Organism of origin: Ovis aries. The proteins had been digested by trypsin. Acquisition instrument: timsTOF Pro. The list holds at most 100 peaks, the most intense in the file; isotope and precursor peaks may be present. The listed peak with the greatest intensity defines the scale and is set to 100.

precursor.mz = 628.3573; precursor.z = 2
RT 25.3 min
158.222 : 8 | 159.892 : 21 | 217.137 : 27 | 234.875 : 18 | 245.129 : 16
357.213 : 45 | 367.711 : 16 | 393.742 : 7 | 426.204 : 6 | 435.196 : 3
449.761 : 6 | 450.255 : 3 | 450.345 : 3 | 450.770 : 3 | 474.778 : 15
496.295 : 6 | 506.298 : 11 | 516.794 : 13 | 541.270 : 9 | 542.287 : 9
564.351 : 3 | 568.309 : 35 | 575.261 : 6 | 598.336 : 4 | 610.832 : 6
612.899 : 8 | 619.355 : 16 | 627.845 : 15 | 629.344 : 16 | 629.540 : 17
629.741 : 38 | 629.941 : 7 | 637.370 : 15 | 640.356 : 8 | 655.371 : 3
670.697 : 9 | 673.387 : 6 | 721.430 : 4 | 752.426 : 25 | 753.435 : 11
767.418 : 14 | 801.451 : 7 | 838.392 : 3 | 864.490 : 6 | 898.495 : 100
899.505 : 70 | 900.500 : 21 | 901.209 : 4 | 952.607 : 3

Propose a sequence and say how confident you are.
IMIPQKTSPLQ - 99%

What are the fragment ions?
  357.21 y3
  673.39 y6
  801.45 y7
  898.50 y8
  449.76 y8++
  506.30 y9++
  245.13 b2
  450.26 b8++
  655.37 y6-H2O
  217.14 a2
  619.36 precursor-H2O++
  899.51 y8 isotope

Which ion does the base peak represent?
The ion at m/z 898.495 is y8, corresponding to the last 8 residues (PQKTSPLQ), charge 1+.

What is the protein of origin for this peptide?
Uncharacterized protein (NIPSNAP2, A0AC11DSR0), residues 279 to 289 (shared; other genes: 1).

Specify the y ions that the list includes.
y3, y6, y7, y8 and y9.